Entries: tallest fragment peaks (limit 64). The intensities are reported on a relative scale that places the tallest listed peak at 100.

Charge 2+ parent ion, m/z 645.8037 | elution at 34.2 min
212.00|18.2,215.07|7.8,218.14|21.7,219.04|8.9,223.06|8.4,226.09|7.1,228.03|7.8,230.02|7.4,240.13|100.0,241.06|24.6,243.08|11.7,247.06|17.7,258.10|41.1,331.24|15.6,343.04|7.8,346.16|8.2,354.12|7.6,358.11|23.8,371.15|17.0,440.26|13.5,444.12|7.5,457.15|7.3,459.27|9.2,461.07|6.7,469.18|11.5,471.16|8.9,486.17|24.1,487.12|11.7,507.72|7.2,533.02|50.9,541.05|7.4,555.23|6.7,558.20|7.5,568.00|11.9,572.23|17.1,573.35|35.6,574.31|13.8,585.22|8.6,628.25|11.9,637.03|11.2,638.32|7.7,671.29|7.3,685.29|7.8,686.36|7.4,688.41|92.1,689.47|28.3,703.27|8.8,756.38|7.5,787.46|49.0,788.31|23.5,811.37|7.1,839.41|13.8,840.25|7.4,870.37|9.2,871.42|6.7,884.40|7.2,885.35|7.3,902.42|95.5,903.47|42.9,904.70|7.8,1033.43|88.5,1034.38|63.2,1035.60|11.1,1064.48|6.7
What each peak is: 218.14: y2, 331.24: y3, 459.27: y4, 573.35: y5, 688.41: y6, 787.46: y7, 902.42: y8, 1033.43: y9, 258.10: b2, 671.29: y6-NH3, 884.40: y8-H2O, 885.35: y8-NH3, 240.13: b2-H2O, 371.15: b3-H2O, 486.17: b4-H2O, 585.22: b5-H2O, 230.02: a2, 637.03: prec-H2O²⁺, 574.31: y5+i, 689.47: y6+i, 788.31: y7+i, 903.47: y8+i, 1034.38: y9+i
Top candidate: EQMDVDNQIAK
Match probability: 99%
Not ruled out: nothing close
Modified residues: none; Molecular formula: C52H87N15O21S; Precursor error: +0.5 ppm; Neutral mass: 1289.593 Da; Termini: one end was not made by the enzyme

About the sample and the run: Species sampled: Arabidopsis thaliana. Conditions of this sample: genotype: DCS5 overexpression (YFP tag); treatment: immunoprecipitation bait DCS5 (YFP tag). Protein digestion was performed with trypsin. The instrument was Orbitrap Fusion, and the fragmentation method was HCD. Fragments were measured at unit resolution, so match them within 0.5 m/z.